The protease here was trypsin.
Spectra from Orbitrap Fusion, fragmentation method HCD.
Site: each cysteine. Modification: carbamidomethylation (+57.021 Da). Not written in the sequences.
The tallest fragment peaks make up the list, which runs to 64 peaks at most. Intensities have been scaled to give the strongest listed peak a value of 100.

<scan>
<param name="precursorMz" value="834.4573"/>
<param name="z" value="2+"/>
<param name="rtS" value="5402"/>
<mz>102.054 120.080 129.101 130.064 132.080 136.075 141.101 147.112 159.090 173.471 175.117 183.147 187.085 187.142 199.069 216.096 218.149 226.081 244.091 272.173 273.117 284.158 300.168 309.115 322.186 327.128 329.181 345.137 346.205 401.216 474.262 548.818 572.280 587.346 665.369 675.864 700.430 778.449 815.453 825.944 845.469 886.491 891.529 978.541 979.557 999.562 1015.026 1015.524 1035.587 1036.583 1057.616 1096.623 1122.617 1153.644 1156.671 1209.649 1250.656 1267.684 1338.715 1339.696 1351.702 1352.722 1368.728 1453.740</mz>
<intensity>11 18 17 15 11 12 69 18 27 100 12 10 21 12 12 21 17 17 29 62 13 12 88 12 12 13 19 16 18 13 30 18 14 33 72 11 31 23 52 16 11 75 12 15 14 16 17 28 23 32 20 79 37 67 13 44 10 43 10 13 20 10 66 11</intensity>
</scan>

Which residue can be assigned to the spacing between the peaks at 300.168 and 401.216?
A gap of 101.048 fits threonine (T), residue mass 101.048.

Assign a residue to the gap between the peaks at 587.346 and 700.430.
A gap of 113.084 fits leucine or isoleucine (L/I), residue mass 113.084.

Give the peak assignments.
147.11 y1 +K, 218.15 y2 +A, 346.21 y3 +Q, 474.26 y4 +Q, 587.35 y5 +L, 700.43 y6 +I, 815.45 y7 +D, 886.49 y8 +A, 999.56 y9 +I, 1096.62 y10 +P, 548.82 y10++, 1153.64 y11 +G, 1267.68 y12 +N, 1368.73 y13 +T, 300.17 b2 +LW, 401.22 b3 +T, 572.28 b5 +NG, 129.10 y1-H2O, 329.18 y3-NH3, 1250.66 y12-NH3, 1351.70 y13-NH3, 675.86 y13-H2O++, 272.17 a2, 825.94 precursor-NH3++, 216.10 int TN, 273.12 int TNG, 159.09 W immonium

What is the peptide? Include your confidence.
LWTNGPIADILQQAK, probability 99%

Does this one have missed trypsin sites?
It has none.

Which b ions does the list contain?
b2, b3 and b5.